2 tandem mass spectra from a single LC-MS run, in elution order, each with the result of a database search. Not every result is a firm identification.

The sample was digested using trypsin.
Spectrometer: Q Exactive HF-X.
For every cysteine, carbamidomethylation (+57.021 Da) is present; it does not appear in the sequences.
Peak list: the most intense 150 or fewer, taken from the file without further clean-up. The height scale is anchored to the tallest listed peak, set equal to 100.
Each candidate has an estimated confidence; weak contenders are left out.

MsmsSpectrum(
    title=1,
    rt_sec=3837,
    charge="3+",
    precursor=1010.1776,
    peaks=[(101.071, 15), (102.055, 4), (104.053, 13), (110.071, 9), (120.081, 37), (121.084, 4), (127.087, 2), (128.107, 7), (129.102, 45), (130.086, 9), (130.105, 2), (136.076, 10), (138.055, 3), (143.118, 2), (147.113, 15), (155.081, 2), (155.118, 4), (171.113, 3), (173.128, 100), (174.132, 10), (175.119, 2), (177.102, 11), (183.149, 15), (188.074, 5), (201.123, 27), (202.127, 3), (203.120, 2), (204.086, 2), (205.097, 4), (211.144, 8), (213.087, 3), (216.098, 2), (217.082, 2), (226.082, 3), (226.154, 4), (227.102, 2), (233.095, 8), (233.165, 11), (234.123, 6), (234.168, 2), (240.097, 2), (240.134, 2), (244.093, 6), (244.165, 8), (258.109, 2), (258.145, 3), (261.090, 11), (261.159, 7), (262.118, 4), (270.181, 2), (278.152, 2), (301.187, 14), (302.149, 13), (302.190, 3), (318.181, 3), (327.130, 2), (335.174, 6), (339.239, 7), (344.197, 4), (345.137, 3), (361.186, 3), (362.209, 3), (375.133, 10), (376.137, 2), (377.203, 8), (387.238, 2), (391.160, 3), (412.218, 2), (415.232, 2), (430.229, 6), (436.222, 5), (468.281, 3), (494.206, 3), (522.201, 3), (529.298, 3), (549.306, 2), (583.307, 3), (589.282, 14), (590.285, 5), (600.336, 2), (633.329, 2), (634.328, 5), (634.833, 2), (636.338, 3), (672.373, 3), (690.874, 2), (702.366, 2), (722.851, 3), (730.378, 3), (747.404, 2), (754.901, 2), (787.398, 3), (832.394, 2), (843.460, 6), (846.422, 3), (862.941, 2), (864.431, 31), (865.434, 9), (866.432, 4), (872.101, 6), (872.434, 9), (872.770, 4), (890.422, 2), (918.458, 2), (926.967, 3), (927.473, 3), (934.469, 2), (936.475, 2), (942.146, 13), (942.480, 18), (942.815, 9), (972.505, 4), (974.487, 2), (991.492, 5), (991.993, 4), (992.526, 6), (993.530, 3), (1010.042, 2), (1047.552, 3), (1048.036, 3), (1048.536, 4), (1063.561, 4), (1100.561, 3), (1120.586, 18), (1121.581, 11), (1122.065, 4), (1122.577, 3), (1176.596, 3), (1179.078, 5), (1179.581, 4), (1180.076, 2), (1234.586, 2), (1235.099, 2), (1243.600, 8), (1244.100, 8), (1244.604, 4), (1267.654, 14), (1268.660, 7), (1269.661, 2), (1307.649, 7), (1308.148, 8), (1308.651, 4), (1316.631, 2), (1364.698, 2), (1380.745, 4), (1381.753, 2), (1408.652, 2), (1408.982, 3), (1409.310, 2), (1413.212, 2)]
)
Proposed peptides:
  GFPIKEDFLEQSEQLFGAKPMSLTGMK (0.99)
Calculated monoisotopic mass: 3027.5086 Da | Matched intensity: 51% | Neutral mass: 3027.511 Da
Assigned peaks: 101.071 (Q immonium); 102.055 (E immonium); 104.053 (M immonium); 120.081 (F immonium); 121.084 (F immonium 13C); 129.102 (y1-H2O); 130.086 (y1-NH3); 130.105 (y1-H2O 13C); 147.113 (y1); 177.102 (a2); 205.097 (b2); 278.152 (y2); 302.149 (b3); 318.181 (int LFG); 335.174 (y3); 339.239 (int PIK); 387.238 (a4); 415.232 (b4); 436.222 (y4); 468.281 (int PIKE); 549.306 (y5); 583.307 (int PIKED); 634.328 (y12 2+); 634.833 (y12 2+ 13C); 636.338 (y6); 672.373 (b6); 690.874 (y13 2+); 730.378 (int PIKEDF); 754.901 (y14 2+); 787.398 (b7); 846.422 (y8-H2O); 862.941 (y16 2+); 864.431 (y8); 865.434 (y8 13C); 866.432 (y8 13C2); 918.458 (y17-NH3 2+); 926.967 (y17 2+); 927.473 (y17 2+ 13C); 934.469 (b8); 942.146 (y25 3+); 942.480 (y25 3+ 13C); 942.815 (y25 3+ 13C2); 974.487 (b17-H2O 2+); 991.492 (y18 2+); 991.993 (y18 2+ 13C); 992.526 (y9); 993.530 (y9 13C); 1047.552 (b9); 1048.036 (y19 2+); 1048.536 (y19 2+ 13C); 1063.561 (y10); 1120.586 (y11); 1121.581 (y11 13C); 1122.577 (y11 13C2); 1176.596 (b10); 1179.078 (y21 2+); 1179.581 (y21 2+ 13C); 1180.076 (y21 2+ 13C2); 1234.586 (y22-H2O 2+); 1243.600 (y22 2+); 1244.100 (y22 2+ 13C); 1244.604 (y22 2+ 13C2); 1267.654 (y12); 1268.660 (y12 13C); 1269.661 (y12 13C2); 1307.649 (y23 2+); 1308.148 (y23 2+ 13C); 1308.651 (y23 2+ 13C2); 1380.745 (y13); 1381.753 (y13 13C)

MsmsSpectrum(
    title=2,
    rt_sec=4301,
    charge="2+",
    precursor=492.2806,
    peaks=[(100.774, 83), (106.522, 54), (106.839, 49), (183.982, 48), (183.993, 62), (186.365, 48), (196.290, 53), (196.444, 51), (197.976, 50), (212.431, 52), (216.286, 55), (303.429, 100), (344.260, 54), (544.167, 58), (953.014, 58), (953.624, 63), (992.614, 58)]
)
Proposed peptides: no peptide assigned
Neutral mass: 982.547 Da